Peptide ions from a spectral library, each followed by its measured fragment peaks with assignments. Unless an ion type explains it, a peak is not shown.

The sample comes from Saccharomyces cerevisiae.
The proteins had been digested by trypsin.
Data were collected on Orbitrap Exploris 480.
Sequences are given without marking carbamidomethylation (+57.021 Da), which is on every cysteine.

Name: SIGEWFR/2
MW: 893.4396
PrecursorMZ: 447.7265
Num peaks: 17
120.081 2 imm F
159.091 7 imm W
171.113 1 int. IG
173.128 89 a2
175.118 7 y1
201.123 8 b2
258.145 2 b3
305.161 6 y2-17
322.186 2 y2
373.151 4 int. GEW
491.240 4 y3-17
508.266 14 y3
637.308 5 y4
676.320 1 y5-18
677.304 2 y5-17
694.330 100 y5
807.417 2 y6
Reliability: 99%

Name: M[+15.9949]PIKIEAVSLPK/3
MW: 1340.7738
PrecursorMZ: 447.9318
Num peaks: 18
102.055 15 imm E
129.102 100 y1-18
130.087 19 y1-17
147.113 40 y1
226.155 14 y2-18
244.165 100 y2
357.251 9 y3
426.601 40 p-64(3+)
444.281 33 y4
492.807 10 y9(2+)
543.350 12 y5
597.874 8 y11(2+)
614.388 15 y6
664.404 7 b6-64
735.442 9 b7-64
743.435 13 y7
856.512 14 y8
984.619 7 y9
Reliability: 98%